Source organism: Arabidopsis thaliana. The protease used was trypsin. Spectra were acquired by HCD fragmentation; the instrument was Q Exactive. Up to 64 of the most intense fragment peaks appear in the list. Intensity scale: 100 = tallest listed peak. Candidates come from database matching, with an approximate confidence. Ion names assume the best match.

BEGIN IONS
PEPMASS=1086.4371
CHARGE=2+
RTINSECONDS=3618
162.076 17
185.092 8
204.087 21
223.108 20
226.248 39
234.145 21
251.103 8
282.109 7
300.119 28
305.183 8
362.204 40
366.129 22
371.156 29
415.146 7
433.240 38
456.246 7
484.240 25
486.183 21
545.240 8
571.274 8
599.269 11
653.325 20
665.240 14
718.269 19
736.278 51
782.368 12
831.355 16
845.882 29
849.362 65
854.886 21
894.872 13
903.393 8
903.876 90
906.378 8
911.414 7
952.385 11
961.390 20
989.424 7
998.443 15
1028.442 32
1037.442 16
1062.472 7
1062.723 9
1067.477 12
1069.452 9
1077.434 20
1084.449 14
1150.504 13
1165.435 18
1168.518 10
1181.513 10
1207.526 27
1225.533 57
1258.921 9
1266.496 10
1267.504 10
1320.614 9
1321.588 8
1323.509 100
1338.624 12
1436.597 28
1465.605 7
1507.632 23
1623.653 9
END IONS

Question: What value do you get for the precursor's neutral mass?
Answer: 2170.860 Da, i.e. (m/z − 1.00728) × 2.

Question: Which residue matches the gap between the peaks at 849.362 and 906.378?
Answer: Taking the difference yields 57.016, in agreement with glycine (G), residue mass 57.021.

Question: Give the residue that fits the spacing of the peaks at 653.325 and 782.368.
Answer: The gap comes to 129.043. The residue that fits is glutamate (E), residue mass 129.043.

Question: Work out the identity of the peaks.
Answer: y2 234.145; y3 305.183; y4 362.204; y5 433.240; y7 653.325; y8 782.368; y9 911.414; y10 998.443; y11 1165.435; y12 1266.496; y13 1323.509; y14 1436.597; y15 1507.632; y18^2 903.876; y19^2 961.390; b2 251.103; b3 366.129; b6 665.240; b7 736.278; b8 849.362; b9 906.378; y12-H3PO4 1168.518; y13-H3PO4 1225.533; y14-H3PO4 1338.624; y18-H3PO4^2 854.886; y18-H2O^2 894.872; y19-H2O^2 952.385; b7-H2O 718.269; b8-H2O 831.355; b10-H2O 989.424; a2 223.108; parent-H3PO4^2 1037.442; parent-H2O^2 1077.434; PS internal 185.092; DPS-H2O internal 282.109; DPS internal 300.119; PSDA internal 371.156; DPSD internal 415.146; PSDAI internal 484.240; y12 13C 1267.504

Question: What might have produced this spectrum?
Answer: {"SYDPSDAIGTS(+79.97)SEEGYAGASK": "highly likely, 90%", "SYDPSDAIGTSS(+79.97)EEGYAGASK": "less likely, 5%"}

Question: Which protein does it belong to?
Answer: CLIP-associated protein (CLASP, Q8RWY6), residues 1040 to 1060; the same sequence is also encoded elsewhere (other genes: 3).